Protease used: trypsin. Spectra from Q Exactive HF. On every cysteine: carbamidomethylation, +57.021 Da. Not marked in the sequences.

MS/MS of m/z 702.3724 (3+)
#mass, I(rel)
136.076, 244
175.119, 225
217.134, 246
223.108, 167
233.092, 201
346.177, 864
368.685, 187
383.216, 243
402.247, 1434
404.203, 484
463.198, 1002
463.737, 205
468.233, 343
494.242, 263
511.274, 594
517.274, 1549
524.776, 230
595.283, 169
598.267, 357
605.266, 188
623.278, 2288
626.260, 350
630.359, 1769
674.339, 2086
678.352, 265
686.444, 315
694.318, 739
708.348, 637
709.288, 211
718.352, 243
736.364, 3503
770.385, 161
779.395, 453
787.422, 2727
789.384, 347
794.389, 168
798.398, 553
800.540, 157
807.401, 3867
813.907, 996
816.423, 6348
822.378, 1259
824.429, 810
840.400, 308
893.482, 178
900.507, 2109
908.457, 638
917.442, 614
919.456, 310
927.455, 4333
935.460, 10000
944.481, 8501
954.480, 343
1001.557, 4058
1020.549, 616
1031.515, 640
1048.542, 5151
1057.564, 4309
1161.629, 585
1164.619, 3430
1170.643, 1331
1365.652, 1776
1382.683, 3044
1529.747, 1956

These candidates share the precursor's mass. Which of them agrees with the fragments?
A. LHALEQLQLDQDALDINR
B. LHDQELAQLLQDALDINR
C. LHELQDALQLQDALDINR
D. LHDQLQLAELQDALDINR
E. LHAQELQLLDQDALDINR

B fits best. The b and y ions that match come to 7 for A, 18 for B, 14 for C, 11 for D and 7 for E.

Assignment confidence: 99%
Peak labels:
935.460,b8
944.481,y8
816.423,y7
1048.542,b9
927.455,y8-NH3
1057.564,y9
807.401,b7
736.364,b6
623.278,b5
630.359,y5
517.274,y4
402.247,y3
1170.643,y10
1031.515,b9-NH3
1020.549,a9
917.442,b8-H2O
1161.629,b10
404.203,b7^2+
789.384,b7-H2O
468.233,b8^2+
718.352,b6-H2O
524.776,b9^2+
175.119,y1
463.737,y8-H2O^2+
605.266,b5-H2O
368.685,b6^2+
595.283,a5